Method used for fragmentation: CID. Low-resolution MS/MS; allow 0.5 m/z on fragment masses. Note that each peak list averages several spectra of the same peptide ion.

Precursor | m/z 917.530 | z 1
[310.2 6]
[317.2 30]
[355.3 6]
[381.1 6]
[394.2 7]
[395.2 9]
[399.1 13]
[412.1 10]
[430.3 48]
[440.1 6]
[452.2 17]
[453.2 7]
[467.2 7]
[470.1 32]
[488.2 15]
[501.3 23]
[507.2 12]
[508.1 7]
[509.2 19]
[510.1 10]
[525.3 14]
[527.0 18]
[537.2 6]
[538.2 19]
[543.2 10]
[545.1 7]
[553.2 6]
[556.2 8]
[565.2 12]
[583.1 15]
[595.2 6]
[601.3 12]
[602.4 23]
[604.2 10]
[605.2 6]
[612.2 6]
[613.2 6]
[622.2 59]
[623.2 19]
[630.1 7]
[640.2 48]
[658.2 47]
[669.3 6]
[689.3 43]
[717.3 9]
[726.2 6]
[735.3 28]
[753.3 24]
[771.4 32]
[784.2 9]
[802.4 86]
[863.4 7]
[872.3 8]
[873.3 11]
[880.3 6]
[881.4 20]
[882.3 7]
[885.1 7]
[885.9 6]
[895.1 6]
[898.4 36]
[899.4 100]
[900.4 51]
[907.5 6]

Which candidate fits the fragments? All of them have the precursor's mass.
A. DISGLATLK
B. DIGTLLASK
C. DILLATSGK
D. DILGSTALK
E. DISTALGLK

E fits best. The b and y ions that match come to 6 for A, 4 for B, 3 for C, 5 for D and 10 for E.

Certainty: 0.99
Fragment assignments: y3 (317.2); y4 (430.3); y5 (501.3); y6 (602.4); y7 (689.3); y8 (802.4); b5 (488.2); b6 (601.3); b7 (658.2); b8 (771.4); b4-H2O (399.1); b5-H2O (470.1); b7-H2O (640.2); b8-H2O (753.3); prec-H2O (899.4)